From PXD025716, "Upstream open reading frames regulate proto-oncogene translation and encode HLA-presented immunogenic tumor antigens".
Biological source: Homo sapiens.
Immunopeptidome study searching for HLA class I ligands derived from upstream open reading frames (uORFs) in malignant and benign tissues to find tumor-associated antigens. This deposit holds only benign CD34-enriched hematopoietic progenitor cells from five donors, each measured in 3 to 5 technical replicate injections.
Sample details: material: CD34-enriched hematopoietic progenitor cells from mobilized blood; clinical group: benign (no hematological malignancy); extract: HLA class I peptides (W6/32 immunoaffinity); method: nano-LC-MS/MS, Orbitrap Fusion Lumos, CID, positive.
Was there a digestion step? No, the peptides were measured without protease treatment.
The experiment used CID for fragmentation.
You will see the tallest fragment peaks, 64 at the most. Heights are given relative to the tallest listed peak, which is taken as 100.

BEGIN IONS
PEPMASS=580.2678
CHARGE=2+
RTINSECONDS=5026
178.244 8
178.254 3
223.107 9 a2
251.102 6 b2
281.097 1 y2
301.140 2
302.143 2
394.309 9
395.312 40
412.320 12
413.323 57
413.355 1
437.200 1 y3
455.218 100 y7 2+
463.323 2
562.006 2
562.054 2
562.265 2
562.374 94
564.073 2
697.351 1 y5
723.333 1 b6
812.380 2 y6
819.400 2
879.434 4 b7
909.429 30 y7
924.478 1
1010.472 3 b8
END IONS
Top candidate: SYPDFLRMM
Posterior probability: 0.99
Could also be: n/a
Modifications: none | Chemical formula: C52H78N12O14S2 | Theoretical neutral mass: 1158.5202 Da | Explained intensity: 40% | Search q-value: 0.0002 | Organism: Homo sapiens | Observed mass: 1158.521 Da